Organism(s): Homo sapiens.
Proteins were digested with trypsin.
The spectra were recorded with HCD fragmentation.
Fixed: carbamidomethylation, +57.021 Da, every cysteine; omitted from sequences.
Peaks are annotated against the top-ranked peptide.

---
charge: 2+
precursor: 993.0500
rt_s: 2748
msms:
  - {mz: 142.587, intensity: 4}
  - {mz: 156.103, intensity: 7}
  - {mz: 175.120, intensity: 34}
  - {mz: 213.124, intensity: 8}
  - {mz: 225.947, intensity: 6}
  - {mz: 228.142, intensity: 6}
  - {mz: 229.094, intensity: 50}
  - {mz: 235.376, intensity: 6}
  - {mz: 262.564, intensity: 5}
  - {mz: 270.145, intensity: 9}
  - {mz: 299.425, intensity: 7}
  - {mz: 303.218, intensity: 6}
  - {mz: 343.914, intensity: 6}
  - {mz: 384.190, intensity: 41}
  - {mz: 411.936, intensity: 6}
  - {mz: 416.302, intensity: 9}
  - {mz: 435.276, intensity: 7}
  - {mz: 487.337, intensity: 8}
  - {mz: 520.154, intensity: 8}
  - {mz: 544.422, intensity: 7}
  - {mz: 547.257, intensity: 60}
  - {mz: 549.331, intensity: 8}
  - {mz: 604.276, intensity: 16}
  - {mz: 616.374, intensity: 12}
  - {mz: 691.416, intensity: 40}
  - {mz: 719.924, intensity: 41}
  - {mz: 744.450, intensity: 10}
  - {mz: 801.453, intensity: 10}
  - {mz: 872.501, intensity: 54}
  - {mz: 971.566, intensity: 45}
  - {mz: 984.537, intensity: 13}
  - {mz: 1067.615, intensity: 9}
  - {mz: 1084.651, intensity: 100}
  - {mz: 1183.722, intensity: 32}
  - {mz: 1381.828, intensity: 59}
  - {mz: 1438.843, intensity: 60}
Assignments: 156.10 b1, 175.12 y1, 213.12 b2, 229.09 internal GGN, 270.15 b3, 303.22 y2, 384.19 b4, 416.30 y3, 487.34 y4, 547.26 b5, 604.28 b6, 616.37 y5, 691.42 y12(2+), 719.92 y13(2+), 744.45 y6, 801.45 y14(2+), 872.50 y7, 971.57 y8, 984.54 p-17(2+), 1067.62 y9-17, 1084.65 y9, 1183.72 y10, 1381.83 y12, 1438.84 y13
Peptide: [Acetyl]-LGGNYGPTVLVQQEALKR
Reliability: confident, 99%
PTMs: acetylation on the N-terminus; Monoisotopic mass: 1984.0742 Da; Error: +5.7 ppm; Explained intensity: 91%; Organism: Homo sapiens; Stretches of unproven order: P7-T8